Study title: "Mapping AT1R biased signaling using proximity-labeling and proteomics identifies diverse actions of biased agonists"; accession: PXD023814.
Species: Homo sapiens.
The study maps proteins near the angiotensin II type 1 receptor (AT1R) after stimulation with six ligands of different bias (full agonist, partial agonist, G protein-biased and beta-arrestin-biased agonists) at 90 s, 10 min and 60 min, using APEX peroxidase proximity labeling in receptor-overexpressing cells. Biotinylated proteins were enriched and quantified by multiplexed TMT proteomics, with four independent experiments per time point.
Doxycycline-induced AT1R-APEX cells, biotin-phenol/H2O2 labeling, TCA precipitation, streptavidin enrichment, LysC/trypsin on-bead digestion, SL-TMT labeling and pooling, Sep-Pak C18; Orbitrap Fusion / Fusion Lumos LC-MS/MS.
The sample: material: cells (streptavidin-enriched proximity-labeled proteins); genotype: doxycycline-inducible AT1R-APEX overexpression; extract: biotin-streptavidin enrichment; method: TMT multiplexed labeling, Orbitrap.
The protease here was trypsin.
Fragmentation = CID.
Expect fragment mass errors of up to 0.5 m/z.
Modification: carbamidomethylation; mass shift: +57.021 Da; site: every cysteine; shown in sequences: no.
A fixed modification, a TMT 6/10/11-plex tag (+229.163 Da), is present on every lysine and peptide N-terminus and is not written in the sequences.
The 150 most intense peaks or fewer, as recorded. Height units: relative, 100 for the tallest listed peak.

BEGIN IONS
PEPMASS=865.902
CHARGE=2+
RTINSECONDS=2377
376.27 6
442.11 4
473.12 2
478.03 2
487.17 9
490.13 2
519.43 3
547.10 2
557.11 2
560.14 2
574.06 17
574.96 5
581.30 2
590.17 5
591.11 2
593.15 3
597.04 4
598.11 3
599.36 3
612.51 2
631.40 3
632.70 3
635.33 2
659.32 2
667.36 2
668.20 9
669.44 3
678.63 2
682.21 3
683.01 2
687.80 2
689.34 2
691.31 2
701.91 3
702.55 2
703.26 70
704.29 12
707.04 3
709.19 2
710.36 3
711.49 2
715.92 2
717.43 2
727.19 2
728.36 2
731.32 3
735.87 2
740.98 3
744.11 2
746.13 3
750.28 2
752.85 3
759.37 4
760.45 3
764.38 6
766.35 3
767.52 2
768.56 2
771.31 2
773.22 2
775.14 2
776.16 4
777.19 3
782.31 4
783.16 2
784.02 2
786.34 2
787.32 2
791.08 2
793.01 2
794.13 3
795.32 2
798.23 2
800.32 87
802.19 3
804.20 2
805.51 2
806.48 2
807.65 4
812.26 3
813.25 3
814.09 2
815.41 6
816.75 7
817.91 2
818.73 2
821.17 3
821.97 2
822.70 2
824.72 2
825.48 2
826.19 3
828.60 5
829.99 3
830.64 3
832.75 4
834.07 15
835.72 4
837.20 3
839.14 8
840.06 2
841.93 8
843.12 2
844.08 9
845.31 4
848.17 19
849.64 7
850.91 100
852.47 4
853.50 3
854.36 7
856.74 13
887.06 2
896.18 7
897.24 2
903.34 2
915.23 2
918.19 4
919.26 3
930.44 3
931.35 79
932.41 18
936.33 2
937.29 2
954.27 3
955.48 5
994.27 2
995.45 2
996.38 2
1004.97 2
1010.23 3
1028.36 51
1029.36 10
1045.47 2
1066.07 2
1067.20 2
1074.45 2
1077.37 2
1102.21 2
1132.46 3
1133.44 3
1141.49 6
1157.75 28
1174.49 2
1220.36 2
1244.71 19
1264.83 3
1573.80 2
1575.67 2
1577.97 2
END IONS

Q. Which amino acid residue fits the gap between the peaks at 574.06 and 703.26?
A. Gap of 129.20 observed, consistent with residue mass 129.04 for glutamate (E).

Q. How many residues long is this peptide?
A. Peptide length = 14 residues.

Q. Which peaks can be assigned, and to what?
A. y5 (487.17), y6 +S (574.06), y7 +E (703.26), y9 +MP (931.35), y10 +P (1028.36), y11 +L (1141.49), b3 +CEA (590.17), b9 (1244.71), y8 or b5 (800.32), parent-H2O 2+ (856.74), y6 M+1 (574.96), b3 M+1 (591.11), y7 M+1 (704.29), y9 M+1 (932.41), y10 M+1 (1029.36)

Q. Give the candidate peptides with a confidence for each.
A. CEALPMPESPDAAN
Confidence: very high, 98%

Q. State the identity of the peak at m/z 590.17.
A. The peak at m/z 590.17 is b3: the first 3 residues (CEA), charge 1+.

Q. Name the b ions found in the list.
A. b3 and b9.

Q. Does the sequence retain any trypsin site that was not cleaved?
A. Count: 0.

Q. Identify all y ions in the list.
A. y5, y6, y7, y9, y10 and y11.